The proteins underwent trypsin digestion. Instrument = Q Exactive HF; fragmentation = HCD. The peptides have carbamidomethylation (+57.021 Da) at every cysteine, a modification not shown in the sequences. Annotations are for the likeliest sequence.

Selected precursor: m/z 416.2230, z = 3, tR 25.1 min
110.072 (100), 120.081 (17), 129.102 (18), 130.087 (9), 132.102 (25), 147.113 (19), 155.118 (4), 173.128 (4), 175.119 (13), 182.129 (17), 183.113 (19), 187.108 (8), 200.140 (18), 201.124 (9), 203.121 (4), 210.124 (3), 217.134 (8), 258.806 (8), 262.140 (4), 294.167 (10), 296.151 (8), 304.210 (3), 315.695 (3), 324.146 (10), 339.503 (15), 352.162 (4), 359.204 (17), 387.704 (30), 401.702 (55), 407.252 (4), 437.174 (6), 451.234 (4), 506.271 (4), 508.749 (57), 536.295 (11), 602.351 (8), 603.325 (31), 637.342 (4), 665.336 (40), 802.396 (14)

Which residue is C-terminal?
Leucine or isoleucine, symbol L/I.

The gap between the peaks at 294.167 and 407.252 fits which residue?
Measured gap 113.085 versus residue mass 113.084: a match to leucine or isoleucine (L/I).

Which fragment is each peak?
- y1, 132.102
- b2, 294.167
- b3, 407.252
- b4, 536.295
- b5, 665.336
- b6, 802.396
- b6²⁺, 401.702
- b7²⁺, 451.234
- b8²⁺, 508.749
- a5, 637.342
- internal HVD, 352.162
- immonium H, 110.072

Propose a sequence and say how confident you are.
{"RHLEEHVDVL": "very strong, 99%"}